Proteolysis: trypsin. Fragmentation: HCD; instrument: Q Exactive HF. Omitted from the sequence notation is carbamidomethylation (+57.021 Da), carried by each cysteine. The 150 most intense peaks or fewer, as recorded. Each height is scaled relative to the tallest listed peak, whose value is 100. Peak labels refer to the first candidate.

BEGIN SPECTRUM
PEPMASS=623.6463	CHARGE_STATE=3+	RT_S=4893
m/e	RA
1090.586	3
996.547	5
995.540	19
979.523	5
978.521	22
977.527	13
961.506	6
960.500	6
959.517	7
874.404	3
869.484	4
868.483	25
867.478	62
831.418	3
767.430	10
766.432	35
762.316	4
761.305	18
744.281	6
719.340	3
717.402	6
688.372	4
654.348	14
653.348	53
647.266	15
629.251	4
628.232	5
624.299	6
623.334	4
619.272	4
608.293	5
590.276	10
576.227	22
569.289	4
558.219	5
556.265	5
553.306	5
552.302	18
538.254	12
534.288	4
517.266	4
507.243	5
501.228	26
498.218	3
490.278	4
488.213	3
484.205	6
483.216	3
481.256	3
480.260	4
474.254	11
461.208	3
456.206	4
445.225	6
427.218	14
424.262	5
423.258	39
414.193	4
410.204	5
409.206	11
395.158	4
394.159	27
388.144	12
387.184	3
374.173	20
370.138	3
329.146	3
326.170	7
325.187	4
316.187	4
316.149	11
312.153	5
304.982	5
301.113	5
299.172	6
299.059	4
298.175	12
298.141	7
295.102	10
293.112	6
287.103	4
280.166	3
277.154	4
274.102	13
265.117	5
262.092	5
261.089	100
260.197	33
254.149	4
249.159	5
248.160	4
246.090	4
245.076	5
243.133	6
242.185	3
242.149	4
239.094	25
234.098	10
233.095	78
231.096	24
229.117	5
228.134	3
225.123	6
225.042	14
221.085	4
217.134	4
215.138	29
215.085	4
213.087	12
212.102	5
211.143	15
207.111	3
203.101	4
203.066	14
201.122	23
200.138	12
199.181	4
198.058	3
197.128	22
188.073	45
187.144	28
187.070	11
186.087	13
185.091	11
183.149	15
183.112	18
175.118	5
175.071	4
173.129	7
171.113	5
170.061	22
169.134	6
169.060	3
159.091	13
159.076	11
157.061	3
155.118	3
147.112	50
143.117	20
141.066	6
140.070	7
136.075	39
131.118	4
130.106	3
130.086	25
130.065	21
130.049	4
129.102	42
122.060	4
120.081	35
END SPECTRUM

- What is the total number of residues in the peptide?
  Length: 16 residues.

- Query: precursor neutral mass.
  Subtract 1.00728 from the m/z and multiply the result by 3: 1867.917 Da.

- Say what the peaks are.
  y1 at 147.112, y2 at 260.197, y3 at 423.258, y4 at 552.302, y5 at 653.348, y6 at 766.432, y7 at 867.478, y8 at 995.540, b2 at 261.089, b3 at 374.173, b4 at 461.208, b5 at 576.227, b6 at 647.266, b7 at 761.305, y1-H2O at 129.102, y1-NH3 at 130.086, y2-H2O at 242.185, y4-H2O at 534.288, y8-H2O at 977.527, b5-H2O at 558.219, b6-H2O at 629.251, b7-NH3 at 744.281, a2 at 233.095, a6 at 619.272, int(DA-CO) at 159.076, int(LS-CO) at 173.129, int(SD-CO) at 175.071, int(LS-H2O) at 183.112, int(AN) at 186.087, int(DA) at 187.070, int(TL-CO) at 187.144, int(TL-H2O) at 197.128, int(NL-CO) at 200.138, int(LS) at 201.122, int(SD) at 203.066, int(TE-CO) at 203.101, int(TE-H2O) at 213.087, int(TL) at 215.138, int(EL-H2O) at 225.123, int(NL) at 228.134, int(TE) at 231.096, int(LQ) at 242.149, int(EL) at 243.133, int(YL-CO) at 249.159, int(EY-CO) at 265.117, int(SDA) at 274.102, int(YL) at 277.154, int(EY) at 293.112, int(LSD-H2O) at 298.141, int(TLT-H2O) at 298.175, int(ANL) at 299.172, int(DAN) at 301.113, int(LSD) at 316.149, int(TLT) at 316.187, int(LSDA) at 387.184, int(SDAN) at 388.144, int(TEY) at 394.159, int(DANL) at 414.193, int(TLTE) at 445.225, int(LTEY) at 507.243, Imm-Y at 136.075, a2 isotope at 234.098, b2 isotope at 262.092, y3 isotope at 424.262, y4 isotope at 553.306, y5 isotope at 654.348, y6 isotope at 767.430, y7 isotope at 868.483, y7 2nd isotope at 869.484, y8 isotope at 996.547

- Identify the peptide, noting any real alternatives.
  MELSDANLQTLTEYLK
Confidence in the match: very strong

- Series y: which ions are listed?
  y1, y2, y3, y4, y5, y6, y7 and y8.